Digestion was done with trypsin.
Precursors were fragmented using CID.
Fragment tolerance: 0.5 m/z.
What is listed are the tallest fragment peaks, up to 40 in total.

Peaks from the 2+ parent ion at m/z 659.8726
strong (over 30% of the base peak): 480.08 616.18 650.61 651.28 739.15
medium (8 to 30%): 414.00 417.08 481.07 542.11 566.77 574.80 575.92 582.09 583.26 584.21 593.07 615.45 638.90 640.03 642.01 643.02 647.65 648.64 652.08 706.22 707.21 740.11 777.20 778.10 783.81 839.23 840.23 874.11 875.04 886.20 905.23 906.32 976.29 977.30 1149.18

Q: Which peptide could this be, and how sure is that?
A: VAATAQALLDAFK
Confidence: 0.99

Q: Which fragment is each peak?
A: b5 414.00, y4 480.08, y4 isotope 481.07, b6 542.11, y11++ 574.80, y5 593.07, parent-H2O++ 650.61, y6 706.22, y7 777.20, b9 839.23, y8 905.23, y8 isotope 906.32, y9 976.29, y9 isotope 977.30

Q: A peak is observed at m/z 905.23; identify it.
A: The peak at m/z 905.23 comes from y8, that is, the last 8 residues (QALLDAFK), charge 1+.